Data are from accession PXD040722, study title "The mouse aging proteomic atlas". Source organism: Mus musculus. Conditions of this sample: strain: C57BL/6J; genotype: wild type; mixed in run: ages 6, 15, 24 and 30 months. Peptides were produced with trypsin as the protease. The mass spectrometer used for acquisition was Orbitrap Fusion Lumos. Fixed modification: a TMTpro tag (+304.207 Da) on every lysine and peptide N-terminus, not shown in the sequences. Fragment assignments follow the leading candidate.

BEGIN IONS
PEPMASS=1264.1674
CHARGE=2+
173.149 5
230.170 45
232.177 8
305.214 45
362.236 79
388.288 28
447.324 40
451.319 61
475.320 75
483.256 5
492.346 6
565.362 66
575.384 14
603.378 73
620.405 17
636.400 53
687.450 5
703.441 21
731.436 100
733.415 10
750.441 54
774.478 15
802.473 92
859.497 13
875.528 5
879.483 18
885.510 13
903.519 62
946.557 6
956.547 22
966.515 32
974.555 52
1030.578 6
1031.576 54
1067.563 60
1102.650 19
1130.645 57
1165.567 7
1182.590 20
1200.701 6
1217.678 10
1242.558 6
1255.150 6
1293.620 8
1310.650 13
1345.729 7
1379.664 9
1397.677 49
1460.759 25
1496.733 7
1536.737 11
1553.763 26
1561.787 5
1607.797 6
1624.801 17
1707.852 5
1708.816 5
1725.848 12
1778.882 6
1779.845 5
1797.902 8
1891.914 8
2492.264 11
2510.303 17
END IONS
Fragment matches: {"451.32": "y1 +K", "565.36": "y2 +N", "636.40": "y3 +A", "750.44": "y4 +N", "879.48": "y5 +E", "966.52": "y6 +S", "1067.56": "y7 +T", "1182.59": "y8 +D", "1310.65": "y9 +Q", "1397.68": "y10 +S", "1496.73": "y11 +V", "1553.76": "y12 +G", "1624.80": "y13 +A", "1725.85": "y14 +T", "362.24": "b1 +G", "475.32": "b2 +I", "603.38": "b3 +Q", "731.44": "b4 +Q", "802.47": "b5 +A", "903.52": "b6 +T", "974.56": "b7 +A", "1031.58": "b8 +G", "1130.65": "b9 +V", "1217.68": "b10 +S", "1345.73": "b11 +Q", "1460.76": "b12 +D", "1891.91": "b16", "733.42": "y4-NH3", "1165.57": "y8-NH3", "1293.62": "y9-NH3", "1379.66": "y10-H2O", "1536.74": "y12-NH3", "1707.85": "y14-H2O", "1708.82": "y14-NH3", "1778.88": "y15-H2O", "1779.85": "y15-NH3", "885.51": "b6-H2O", "956.55": "b7-H2O", "447.32": "a2", "575.38": "a3", "703.44": "a4", "774.48": "a5", "875.53": "a6", "946.56": "a7", "1102.65": "a9", "1255.15": "parent-H2O^2", "305.21": "whole tag"}
Rank 1: GIQQATAGVSQDTSENANK
Probability correct: 99%
Modifications: only the fixed ones | Chemical formula: C92[13C]14H177N27[15N]4O39 | Precursor mass error: +1.2 ppm | Backbone bonds with an ion: 18 of 18 | Residues the ladder does not order: none